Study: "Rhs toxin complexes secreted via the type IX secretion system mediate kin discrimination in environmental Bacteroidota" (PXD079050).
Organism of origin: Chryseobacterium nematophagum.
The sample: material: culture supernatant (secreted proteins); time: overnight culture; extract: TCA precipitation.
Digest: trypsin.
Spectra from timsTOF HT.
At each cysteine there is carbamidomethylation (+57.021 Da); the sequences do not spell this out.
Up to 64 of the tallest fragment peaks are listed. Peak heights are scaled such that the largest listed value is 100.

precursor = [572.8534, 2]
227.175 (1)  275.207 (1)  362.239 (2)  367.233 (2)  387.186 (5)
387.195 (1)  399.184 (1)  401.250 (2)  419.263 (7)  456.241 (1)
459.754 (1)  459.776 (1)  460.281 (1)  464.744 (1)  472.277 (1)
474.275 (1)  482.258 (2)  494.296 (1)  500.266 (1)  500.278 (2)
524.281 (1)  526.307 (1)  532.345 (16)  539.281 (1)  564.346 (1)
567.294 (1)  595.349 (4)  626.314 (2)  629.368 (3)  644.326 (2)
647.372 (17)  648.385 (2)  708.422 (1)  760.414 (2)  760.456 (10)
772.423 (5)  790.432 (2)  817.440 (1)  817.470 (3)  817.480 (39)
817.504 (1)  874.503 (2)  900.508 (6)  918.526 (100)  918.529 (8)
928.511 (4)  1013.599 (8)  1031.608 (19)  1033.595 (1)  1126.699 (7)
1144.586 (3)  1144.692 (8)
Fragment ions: 227.175 is b2; 275.207 is y2; 362.239 is y3; 367.233 is b4-H2O; 387.186 is internal TGLD; 401.250 is y4-H2O; 419.263 is y4; 532.345 is y5; 595.349 is b6-H2O; 629.368 is y6-H2O; 647.372 is y6; 708.422 is b7-H2O; 760.456 is y7; 817.480 is y8; 900.508 is y9-H2O; 918.526 is y9; 1013.599 is y10-H2O; 1031.608 is y10; 1144.692 is parent
Candidate: ILTGLDLGSKK (prob. 99%)
Precursor error: +5.2 ppm; Explained intensity: 79%; Bonds covered: 9 of 10; Observed mass: 1143.692 Da